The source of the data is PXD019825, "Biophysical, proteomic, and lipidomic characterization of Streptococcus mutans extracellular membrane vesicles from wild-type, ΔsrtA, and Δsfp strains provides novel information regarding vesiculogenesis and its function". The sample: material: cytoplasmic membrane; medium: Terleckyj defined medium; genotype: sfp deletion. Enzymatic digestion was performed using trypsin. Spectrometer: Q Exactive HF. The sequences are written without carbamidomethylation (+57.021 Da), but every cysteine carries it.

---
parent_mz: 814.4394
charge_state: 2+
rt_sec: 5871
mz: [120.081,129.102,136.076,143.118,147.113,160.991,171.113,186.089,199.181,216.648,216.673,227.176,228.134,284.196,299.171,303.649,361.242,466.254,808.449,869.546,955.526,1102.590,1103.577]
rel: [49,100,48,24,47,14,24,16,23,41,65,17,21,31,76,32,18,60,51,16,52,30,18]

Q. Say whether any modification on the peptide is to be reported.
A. No, none to report.

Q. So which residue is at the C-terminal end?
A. Lysine, i.e. K.

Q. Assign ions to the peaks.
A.
y1 +K 147.113
y3 +TI 361.242
y8 808.449
y9 +F 955.526
y10 +F 1102.590
b2 +IG 171.113
b3 +Q 299.171
y1-H2O 129.102
a2 143.118
internal-GQ 186.089
internal-QV 228.134
imm F 120.081

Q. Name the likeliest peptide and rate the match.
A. IGQVQFFGGSFVTIK, probability 0.90

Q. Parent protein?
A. L-threonine dehydratase (ilvA, A0AAX1K1M0), residues 107 to 121.

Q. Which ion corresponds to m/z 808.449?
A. Identity of m/z 808.449: y8 - the last 8 residues (GGSFVTIK), charge 1+.

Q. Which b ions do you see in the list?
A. b2 and b3.